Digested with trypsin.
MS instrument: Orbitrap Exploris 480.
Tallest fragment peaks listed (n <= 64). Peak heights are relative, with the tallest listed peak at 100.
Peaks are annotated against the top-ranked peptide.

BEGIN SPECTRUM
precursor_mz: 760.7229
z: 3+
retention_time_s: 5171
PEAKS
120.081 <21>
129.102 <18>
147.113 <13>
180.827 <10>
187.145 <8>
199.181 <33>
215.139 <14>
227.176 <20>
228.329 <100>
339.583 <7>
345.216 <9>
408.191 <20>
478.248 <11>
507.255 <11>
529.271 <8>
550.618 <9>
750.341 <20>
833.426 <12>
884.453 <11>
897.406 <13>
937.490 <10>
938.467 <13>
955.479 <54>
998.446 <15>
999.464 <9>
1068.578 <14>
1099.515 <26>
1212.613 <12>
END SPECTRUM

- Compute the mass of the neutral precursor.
  Evaluating 3 × (m/z − 1.00728) gives 2279.147 Da.

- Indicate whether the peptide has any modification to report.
  Yes; oxidation on M19.

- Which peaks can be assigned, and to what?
  955.479 = b9 | 199.181 = a2 | 1099.515 = y9 | 120.081 = imm F | 750.341 = y6 | 408.191 = y3 | 227.176 = b2 | 129.102 = y1-18 | 998.446 = y8 | 1068.578 = b10 | 215.139 = int LT | 147.113 = y1 | 897.406 = y7 | 938.467 = b9-17 | 1212.613 = y10 | 884.453 = b8 | 507.255 = y4 | 937.490 = b9-18 | 187.145 = int LT-28

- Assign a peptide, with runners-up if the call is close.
  LLASQQENAILTTFNEVNM[Oxidation]K
Estimated probability: 0.99
Other possibilities: none in contention

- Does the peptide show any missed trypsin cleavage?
  Zero.

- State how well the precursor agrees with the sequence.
  Since the calculated m/z is 760.7229, the error works out to +0.1 ppm.

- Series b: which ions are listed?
  b2, b8, b9 and b10.

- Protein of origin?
  Dihydrolipoyllysine-residue succinyltransferase component of 2-oxoglutarate dehydrogenase complex (sucB, A0AAX2J5S3), residues 182 to 201.